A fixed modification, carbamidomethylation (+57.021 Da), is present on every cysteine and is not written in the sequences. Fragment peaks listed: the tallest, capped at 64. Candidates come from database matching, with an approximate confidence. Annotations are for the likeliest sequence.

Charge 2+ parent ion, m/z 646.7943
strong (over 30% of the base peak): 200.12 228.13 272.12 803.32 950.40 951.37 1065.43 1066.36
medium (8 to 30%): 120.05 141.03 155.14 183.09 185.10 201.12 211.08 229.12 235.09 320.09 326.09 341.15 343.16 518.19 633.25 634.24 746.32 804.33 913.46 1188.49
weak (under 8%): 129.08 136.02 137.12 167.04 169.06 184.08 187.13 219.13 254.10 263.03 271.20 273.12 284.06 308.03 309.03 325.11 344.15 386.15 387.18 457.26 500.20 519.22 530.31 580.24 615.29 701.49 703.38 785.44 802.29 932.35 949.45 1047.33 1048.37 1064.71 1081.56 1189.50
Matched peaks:
immonium F: 120.05
y1-H2O: 167.04
y1: 185.10
a2: 200.12
b2-NH3: 211.08
b2: 228.13
y2-H2O: 254.10
y2: 272.12
b3-H2O: 325.11
b3-NH3: 326.09
b3: 343.16
y3: 387.18
y4-H2O: 500.20
y4: 518.19
b5-NH3: 530.31
y5-H2O: 615.29
y5: 633.25
y5 iso1: 634.24
y6: 746.32
y7-H2O: 785.44
y7: 803.32
y7 iso1: 804.33
y8-H2O: 932.35
y8: 950.40
y8 iso1: 951.37
y9-H2O: 1047.33
y9-NH3: 1048.37
y9: 1065.43
y9 iso1: 1066.36
Proposed peptide: NLDFGIDMDSR[Label:13C(6)15N(4)]
Probability: 0.99
Modifications: a heavy SILAC label on R11 | Elemental formula: C47[13C]6H83N11[15N]4O20S | Monoisotopic mass: 1291.5742 Da | Matched intensity: 73% | Source protein: ATP-binding cassette sub-family F member 1 (ABCF1, Q8NE71) | Organism: Homo sapiens | Neutral mass: 1291.574 Da

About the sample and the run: The sample comes from Homo sapiens. Instrument used: Orbitrap Fusion. MS2 resolution: low (0.5 m/z tolerance).